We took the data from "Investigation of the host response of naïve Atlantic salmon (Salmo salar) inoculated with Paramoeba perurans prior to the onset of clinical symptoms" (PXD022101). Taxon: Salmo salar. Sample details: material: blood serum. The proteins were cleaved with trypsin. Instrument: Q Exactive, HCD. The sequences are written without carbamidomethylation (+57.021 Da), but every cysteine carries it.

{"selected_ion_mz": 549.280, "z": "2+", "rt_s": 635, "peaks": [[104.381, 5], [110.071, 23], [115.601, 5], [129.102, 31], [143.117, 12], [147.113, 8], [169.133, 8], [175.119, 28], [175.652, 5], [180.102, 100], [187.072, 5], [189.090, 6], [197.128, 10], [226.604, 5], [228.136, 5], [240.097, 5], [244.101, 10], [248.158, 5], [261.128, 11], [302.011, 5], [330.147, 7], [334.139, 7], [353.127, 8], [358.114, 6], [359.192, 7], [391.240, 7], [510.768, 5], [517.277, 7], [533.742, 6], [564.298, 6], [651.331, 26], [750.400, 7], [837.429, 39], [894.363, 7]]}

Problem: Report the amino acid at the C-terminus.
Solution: K = lysine.

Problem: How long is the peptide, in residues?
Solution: The peptide has 10 residues.

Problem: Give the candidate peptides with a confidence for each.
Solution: LM[Oxidation]SVSSTQTK - 0.99

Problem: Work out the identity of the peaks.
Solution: y1-H2O (129.102) | y1 (147.113) | b2-CH4SO (197.128) | y2 (248.158) | b2 (261.128) | b3-H2O (330.147) | y3-NH3 (359.192) | p-CH4SO++ (517.277) | y5 (564.298) | y6 (651.331) | y7 (750.400) | y8 (837.429)